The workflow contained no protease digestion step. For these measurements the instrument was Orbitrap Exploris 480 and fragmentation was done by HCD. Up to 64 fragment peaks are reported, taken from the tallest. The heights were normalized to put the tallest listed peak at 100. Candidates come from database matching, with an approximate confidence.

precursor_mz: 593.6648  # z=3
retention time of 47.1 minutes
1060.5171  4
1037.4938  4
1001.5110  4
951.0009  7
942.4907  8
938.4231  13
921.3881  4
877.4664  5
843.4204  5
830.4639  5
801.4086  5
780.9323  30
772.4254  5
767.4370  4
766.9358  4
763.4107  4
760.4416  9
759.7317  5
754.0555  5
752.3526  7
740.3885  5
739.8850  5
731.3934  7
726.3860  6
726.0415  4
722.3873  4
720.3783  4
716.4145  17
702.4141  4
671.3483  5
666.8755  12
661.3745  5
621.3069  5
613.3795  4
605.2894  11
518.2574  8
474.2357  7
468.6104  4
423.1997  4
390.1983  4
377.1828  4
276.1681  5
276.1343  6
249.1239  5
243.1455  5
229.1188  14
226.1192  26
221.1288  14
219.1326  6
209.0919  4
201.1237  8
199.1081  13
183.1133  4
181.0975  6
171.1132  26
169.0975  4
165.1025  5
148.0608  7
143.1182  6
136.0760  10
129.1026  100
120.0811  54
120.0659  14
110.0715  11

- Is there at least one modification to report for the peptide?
  Nope.

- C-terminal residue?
  Threonine [T].

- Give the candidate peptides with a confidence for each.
  RLSQKFPKAEFVEVT
Est. probability: 0.99

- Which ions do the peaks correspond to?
  * 120.0811 = immonium F
* 780.9323 = b13++
* 716.4145 = b12++
* 120.0659 = y1
* 666.8755 = b11++
* 760.4416 = b6
* 201.1237 = y2-H2O
* 219.1326 = y2
* 243.1455 = b4++
* 772.4254 = b13-NH3++
* 830.4639 = b14++
* 613.3795 = b5
Likely also present: PTFQFFKKGQKVGEFSGANKE, 4+, precursor 594.31. Ions: y1 148.0608, b2 199.1081, y3 390.1983, b4 474.2357, y5 518.2574, y6 605.2894, b5 621.3069, y9 938.4231, y10 1037.4938